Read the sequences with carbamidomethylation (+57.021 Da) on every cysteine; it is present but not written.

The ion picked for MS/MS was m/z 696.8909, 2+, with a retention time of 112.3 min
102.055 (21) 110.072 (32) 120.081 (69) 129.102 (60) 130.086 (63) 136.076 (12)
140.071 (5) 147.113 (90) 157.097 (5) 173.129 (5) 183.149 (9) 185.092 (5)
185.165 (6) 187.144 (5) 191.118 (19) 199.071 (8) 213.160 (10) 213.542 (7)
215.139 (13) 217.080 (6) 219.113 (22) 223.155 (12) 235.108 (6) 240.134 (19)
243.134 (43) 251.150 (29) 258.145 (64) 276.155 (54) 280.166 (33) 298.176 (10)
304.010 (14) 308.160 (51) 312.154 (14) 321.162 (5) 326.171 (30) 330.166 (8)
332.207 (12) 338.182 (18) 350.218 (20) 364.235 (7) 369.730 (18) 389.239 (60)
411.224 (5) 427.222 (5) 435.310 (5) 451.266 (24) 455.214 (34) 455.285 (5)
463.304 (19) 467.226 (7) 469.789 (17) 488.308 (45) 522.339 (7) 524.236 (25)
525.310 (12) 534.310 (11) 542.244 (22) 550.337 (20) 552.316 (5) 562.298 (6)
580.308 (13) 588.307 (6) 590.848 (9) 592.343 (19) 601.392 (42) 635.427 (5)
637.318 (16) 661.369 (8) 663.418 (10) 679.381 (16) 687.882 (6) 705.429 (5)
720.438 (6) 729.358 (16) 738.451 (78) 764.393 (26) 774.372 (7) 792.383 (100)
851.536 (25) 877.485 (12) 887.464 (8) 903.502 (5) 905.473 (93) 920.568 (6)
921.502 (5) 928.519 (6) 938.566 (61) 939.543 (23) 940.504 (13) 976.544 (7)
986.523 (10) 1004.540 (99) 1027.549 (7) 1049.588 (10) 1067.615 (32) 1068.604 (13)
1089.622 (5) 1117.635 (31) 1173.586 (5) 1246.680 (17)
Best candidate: (pyro)-QTLESLHLVLEK
Reliability: very strong
Could also be: none
PTMs: cyclisation to pyroglutamate on the N-terminus; Formula: C63H105N15O20; Theoretical neutral mass: 1391.7660 Da; Precursor error: +0.9 ppm; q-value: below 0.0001; Protein: Large ribosomal subunit protein bL9 (rplI, A0AAI8MLI0); Order not fixed by the main ion series: Q1-T2
Ions assigned: 102.06 [immonium E]; 110.07 [immonium H]; 129.10 [y1-18]; 130.09 [y1-17]; 147.11 [y1]; 185.09 [a2]; 185.17 [internal LV-28]; 187.14 [internal TL-28]; 199.07 [internal ES-18]; 213.16 [internal LV]; 215.14 [internal TL]; 217.08 [internal ES]; 223.16 [internal LH-28]; 243.13 [internal LE]; 251.15 [internal LH]; 258.15 [y2-18]; 276.16 [y2]; 298.18 [a3]; 308.16 [b3-18]; 312.15 [internal LES-18]; 326.17 [b3]; 330.17 [internal LES]; 338.18 [internal SLH]; 350.22 [internal HLV]; 364.24 [internal LHL]; 369.73 [y6^2]; 389.24 [y3]; 451.27 [internal SLHL]; 455.21 [b4]; 455.29 [internal LVLE]; 463.30 [internal LHLV]; 467.23 [internal ESLH]; 469.79 [y8^2]; 488.31 [y4]; 524.24 [b5-18]; 534.31 [y9^2]; 542.24 [b5]; 590.85 [y10^2]; 601.39 [y5]; 637.32 [b6-18]; 687.88 [p-18^2]; 720.44 [y6-18]; 738.45 [y6]; 764.39 [a7]; 774.37 [b7-18]; 792.38 [b7]; 851.54 [y7]; 887.46 [b8-18]; 905.47 [b8]; 938.57 [y8]; 976.54 [a9]; 986.52 [b9-18]; 1004.54 [b9]; 1067.62 [y9]; 1117.64 [b10]

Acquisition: Organism: Helicobacter cinaedi CCUG 18818 = ATCC BAA-847. Sample conditions: strain: ATCC BAA-847. Protease: trypsin. Acquisition was done on Q Exactive HF.